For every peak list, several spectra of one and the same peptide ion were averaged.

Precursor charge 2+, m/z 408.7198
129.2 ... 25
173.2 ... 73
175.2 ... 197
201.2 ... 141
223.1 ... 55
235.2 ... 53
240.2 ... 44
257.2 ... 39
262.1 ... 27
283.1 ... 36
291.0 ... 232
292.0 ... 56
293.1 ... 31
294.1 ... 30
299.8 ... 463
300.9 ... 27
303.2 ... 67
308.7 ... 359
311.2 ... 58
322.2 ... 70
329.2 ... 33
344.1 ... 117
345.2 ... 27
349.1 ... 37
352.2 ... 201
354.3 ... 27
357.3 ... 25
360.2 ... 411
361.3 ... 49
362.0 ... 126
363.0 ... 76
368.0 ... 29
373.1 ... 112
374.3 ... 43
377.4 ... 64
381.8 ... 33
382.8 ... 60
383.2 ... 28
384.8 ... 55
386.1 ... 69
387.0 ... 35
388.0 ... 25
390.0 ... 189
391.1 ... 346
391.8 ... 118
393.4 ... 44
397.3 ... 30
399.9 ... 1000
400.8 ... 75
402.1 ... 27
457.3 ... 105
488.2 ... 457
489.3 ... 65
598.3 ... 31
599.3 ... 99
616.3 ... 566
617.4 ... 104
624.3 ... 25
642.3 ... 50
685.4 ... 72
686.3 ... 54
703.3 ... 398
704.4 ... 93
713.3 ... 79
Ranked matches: {"ISQQGQR": "99%"}
Elemental formula: C32H57N13O12
Order taken from the database: none
Fragment matches:
  173.2 a2
  175.2 y1
  201.2 b2
  303.2 y2
  308.7 y5^2
  311.2 b3-H2O
  329.2 b3
  352.2 y6^2
  360.2 y3
  361.3 y3 isotope
  399.9 prec-H2O^2
  457.3 b4
  488.2 y4
  489.3 y4 isotope
  599.3 y5-NH3
  616.3 y5
  617.4 y5 isotope
  624.3 b6-H2O
  642.3 b6
  685.4 y6-H2O
  703.3 y6
  704.4 y6 isotope

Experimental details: This sample is of Schizosaccharomyces pombe origin. How were the ions fragmented? By CID. Low-resolution MS/MS; allow 0.5 m/z on fragment masses.